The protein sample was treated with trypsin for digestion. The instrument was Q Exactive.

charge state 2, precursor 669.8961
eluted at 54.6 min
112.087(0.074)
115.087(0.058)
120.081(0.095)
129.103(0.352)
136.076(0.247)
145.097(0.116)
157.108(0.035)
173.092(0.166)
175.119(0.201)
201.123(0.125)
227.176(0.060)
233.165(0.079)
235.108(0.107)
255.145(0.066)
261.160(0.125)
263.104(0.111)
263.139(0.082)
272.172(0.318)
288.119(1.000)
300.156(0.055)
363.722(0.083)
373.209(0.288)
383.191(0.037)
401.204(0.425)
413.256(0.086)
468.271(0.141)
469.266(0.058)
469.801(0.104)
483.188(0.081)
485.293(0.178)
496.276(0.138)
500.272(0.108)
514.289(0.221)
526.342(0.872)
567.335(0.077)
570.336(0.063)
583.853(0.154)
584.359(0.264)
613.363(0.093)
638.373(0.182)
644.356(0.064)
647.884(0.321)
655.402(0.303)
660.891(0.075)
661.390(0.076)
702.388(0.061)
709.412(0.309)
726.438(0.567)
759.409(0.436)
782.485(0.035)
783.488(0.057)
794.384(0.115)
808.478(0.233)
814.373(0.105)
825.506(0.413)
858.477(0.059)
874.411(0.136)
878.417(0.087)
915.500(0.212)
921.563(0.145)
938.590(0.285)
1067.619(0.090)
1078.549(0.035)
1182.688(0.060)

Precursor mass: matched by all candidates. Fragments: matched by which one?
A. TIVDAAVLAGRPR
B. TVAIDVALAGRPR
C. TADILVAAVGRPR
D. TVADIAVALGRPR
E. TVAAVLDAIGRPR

Option C: TADILVAAVGRPR. b and y ions matched in the spectrum: 5 for A, 6 for B, 19 for C, 6 for D and 5 for E.

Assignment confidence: secure, 99%
Peak assignments:
175.119	y1
272.172	y2
485.293	y4
584.359	y5
655.402	y6
726.438	y7
363.722	y7++
825.506	y8
413.256	y8++
938.590	y9
469.801	y9++
526.342	y10++
583.853	y11++
173.092	b2
288.119	b3
401.204	b4
514.289	b5
613.363	b6
1067.619	b11
157.108	y1-H2O
255.145	y2-NH3
468.271	y4-NH3
567.335	y5-NH3
638.373	y6-NH3
709.412	y7-NH3
808.478	y8-NH3
921.563	y9-NH3
383.191	b4-H2O
496.276	b5-H2O
145.097	a2
373.209	a4
660.891	prec-H2O++
661.390	prec-NH3++
227.176	internal IL
300.156	internal ADI
112.087	imm R-NH3